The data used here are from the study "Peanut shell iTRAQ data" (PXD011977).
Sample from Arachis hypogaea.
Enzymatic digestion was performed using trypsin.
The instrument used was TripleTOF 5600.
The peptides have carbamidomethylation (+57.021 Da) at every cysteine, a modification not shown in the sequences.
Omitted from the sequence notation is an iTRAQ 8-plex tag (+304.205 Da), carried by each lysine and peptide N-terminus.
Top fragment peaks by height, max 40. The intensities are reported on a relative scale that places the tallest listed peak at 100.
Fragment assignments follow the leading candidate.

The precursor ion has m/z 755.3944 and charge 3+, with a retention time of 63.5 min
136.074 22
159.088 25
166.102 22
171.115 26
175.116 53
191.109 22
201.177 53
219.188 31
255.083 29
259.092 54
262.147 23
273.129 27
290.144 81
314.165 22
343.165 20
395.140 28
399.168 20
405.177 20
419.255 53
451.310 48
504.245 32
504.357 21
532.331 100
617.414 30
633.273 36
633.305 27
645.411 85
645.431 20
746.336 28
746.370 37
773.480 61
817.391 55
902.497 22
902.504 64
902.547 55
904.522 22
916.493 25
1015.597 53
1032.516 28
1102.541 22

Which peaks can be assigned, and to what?
175.116 (y1 +R); 290.144 (y2 +D); 405.177 (y3 +D); 504.245 (y4 +V); 633.273 (y5 +E); 746.370 (y6 +L); 817.391 (y7 +A); 1102.541 (y10 +ADV); 419.255 (b1 +N); 532.331 (b2 +L); 645.431 (b3 +L); 773.480 (b4 +Q); 1015.597 (b6 +EL)

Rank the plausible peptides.
NLLQELFADVALEVDDR
Confidence: confident